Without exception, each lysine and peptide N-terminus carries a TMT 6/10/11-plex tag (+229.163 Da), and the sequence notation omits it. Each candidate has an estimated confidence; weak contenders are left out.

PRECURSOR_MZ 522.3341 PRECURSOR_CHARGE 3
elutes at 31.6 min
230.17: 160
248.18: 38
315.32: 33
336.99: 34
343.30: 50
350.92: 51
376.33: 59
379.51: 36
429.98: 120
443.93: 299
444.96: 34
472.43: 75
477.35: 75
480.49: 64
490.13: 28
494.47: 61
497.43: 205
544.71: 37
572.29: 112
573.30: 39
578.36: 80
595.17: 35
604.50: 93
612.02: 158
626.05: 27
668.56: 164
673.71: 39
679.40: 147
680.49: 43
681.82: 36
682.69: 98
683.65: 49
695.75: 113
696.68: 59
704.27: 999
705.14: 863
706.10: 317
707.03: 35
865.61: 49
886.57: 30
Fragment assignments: b4++ = 443.93, y7++ = 612.02, y4 = 679.40, y3 = 578.36, y2 = 477.35, b5++ = 494.47, y1 = 376.33, b2++ = 350.92, b1 = 343.30, y6 = 865.61, y4 isotope = 680.49, a1 = 315.32, b4 = 886.57
Call: LKGETTTK, probability 99%
Calculated monoisotopic mass: 1563.9804 Da
Intensity explained: 22%
Backbone bonds with an ion: 6 of 7
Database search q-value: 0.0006
Source protein: Immunoglobulin G-binding protein G (spg, P06654)
Neutral mass: 1563.980 Da
Cleavage: one end was not made by the enzyme
Stretches of unproven order: G3-E4

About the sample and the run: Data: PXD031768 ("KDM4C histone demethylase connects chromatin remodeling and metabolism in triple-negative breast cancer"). The biological source of the sample is Homo sapiens. Sample conditions: extract: KDM4C chromatin immunoprecipitation (RIME). enzyme=trypsin. Recorded with CID fragmentation (instrument: LTQ Orbitrap Velos). Fragments were measured at unit resolution, so match them within 0.5 m/z.